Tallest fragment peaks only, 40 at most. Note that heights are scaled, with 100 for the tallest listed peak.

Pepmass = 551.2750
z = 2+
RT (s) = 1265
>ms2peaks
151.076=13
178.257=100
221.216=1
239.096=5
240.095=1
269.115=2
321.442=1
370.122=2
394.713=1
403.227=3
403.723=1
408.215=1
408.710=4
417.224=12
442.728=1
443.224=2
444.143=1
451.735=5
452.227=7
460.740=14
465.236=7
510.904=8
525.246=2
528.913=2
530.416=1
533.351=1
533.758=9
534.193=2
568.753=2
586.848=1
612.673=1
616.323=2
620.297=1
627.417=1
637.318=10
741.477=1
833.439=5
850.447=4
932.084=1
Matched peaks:
y2 +SY: 269.115
y4 +PV: 465.236
y7 +RQT: 850.447
b3 +NHR: 408.215
b5 +QT: 637.318
b7 +PV: 833.439
b7++: 417.224
b8++ +S: 460.740
b5-NH3: 620.297
b7-NH3++: 408.710
b8-H2O++: 451.735
b8-NH3++: 452.227
Candidate: NHRQTPVSY
Certainty: 0.99
Not ruled out: none in contention
Modified residues: none | Cleavages seen: 5 of 8 | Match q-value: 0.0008 | Protein: Rho-related GTP-binding protein RhoE (RND3, P61587) | Location: 151-159

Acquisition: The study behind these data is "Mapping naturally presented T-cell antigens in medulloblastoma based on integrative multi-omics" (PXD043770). The material is from Homo sapiens. Conditions of this sample: material: brain tumor tissue; clinical group: medulloblastoma; extract: HLA class I immunoprecipitation (W6/32). The workflow contained no protease digestion step. The instrument was Orbitrap Fusion Lumos, and the fragmentation method was CID.